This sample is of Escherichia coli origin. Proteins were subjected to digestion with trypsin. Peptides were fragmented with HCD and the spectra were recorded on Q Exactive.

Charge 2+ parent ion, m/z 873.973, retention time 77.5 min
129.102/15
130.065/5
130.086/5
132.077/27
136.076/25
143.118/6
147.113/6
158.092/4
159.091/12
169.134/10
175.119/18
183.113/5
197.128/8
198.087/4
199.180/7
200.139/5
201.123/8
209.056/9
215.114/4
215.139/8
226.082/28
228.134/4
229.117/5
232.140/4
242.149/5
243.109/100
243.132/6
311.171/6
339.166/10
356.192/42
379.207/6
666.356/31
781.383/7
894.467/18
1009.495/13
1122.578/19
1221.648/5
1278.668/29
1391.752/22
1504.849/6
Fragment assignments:
- y1 +R, 175.119
- y2 +G, 232.140
- y3 +F, 379.207
- y6 +STV, 666.356
- y7 +D, 781.383
- y8 +I, 894.467
- y9 +D, 1009.495
- y10 +L, 1122.578
- y11 +V, 1221.648
- y12 +G, 1278.668
- y13 +I, 1391.752
- y14 +I, 1504.849
- b2 +NQ, 243.109
- b3 +I, 356.192
- y1-NH3, 158.092
- b2-NH3, 226.082
- b3-NH3, 339.166
- a2, 215.114
- int(TV-H2O), 183.113
- int(TV), 201.123
- int(LD), 229.117
- int(QI), 242.149
Top candidate: NQIIGVLDIDSTVFGR
Conf.: almost certain
Bonds covered: 12 of 15 | Order taken from the database: N1-Q2, S11-V13